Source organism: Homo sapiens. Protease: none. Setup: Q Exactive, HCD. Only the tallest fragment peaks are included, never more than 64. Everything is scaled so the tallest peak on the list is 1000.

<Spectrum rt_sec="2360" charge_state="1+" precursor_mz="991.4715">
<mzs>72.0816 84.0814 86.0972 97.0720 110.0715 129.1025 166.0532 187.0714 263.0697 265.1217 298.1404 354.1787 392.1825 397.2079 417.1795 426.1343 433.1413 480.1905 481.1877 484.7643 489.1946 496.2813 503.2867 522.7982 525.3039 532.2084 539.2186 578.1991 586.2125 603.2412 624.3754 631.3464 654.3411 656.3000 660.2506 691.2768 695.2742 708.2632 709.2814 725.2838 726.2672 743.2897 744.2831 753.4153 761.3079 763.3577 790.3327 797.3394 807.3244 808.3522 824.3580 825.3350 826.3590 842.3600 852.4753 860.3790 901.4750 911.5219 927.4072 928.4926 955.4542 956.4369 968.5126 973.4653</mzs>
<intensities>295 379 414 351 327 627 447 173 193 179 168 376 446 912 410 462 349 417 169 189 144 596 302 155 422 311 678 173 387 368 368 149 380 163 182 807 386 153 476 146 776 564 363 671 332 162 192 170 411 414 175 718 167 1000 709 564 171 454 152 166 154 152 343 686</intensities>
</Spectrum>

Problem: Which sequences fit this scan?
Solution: GESSQNGTVL (confidence 99%)

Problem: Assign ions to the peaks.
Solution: {"72.0816": "Imm-V", "86.0972": "Imm-L/I", "187.0714": "b2", "489.1946": "b5", "503.2867": "y5", "586.2125": "b6-NH3", "603.2412": "b6", "631.3464": "y6", "660.2506": "b7", "743.2897": "b8-H2O", "744.2831": "b8-NH3", "761.3079": "b8", "842.3600": "b9-H2O", "860.3790": "b9", "973.4653": "precursor-H2O"}

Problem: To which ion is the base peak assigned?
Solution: The peak at m/z 842.3600 is b9-H2O: the first 9 residues (GESSQNGTV), charge 1+ after loss of water.